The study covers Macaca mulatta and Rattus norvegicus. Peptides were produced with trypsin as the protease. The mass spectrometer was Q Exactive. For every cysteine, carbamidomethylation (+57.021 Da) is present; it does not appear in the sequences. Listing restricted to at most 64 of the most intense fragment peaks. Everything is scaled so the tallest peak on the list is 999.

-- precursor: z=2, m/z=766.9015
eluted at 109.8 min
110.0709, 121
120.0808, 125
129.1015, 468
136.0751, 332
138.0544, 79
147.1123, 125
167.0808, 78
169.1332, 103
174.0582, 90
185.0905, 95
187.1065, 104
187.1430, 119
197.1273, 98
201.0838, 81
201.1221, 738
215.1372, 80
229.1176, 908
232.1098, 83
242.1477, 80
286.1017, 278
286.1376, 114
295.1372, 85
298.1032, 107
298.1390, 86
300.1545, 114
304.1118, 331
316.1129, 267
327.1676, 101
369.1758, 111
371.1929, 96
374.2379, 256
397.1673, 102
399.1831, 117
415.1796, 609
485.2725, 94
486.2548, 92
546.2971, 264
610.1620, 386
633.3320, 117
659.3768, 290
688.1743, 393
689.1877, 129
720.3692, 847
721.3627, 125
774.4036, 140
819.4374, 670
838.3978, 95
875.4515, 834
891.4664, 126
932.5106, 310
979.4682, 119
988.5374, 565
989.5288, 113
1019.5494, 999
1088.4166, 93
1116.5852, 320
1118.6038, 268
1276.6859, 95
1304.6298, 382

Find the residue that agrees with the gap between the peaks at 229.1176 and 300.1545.
A gap of 71.0369 fits alanine (A), residue mass 71.0371.

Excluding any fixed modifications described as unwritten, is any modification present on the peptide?
The answer is no.

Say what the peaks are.
y10 at 1019.55, b2 at 229.12, y7 at 720.37, a2 at 201.12, y8 at 819.44, b4 at 415.18, y1-H2O at 129.10, y9 at 932.51, y11 at 1118.60, int. EAD at 316.11, y4 at 374.24, y1 at 147.11, y6 at 633.33, int. ADV at 286.14, b3 at 300.15, int. EAD-H2O at 298.10, int. VS at 187.11, b4-H2O at 397.17, y5-NH3 at 485.27, int. EA at 201.08

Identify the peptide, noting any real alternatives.
VEADVSLVSMQGGLK
Assignment confidence: very high
Apparently also in the isolation window: SDTLQITDLGVSGAR (2+, m/z 766.90): b3 at 304.11, y6 at 546.30, y7 at 659.38, y8 at 774.40, y9 at 875.45, y10 at 988.54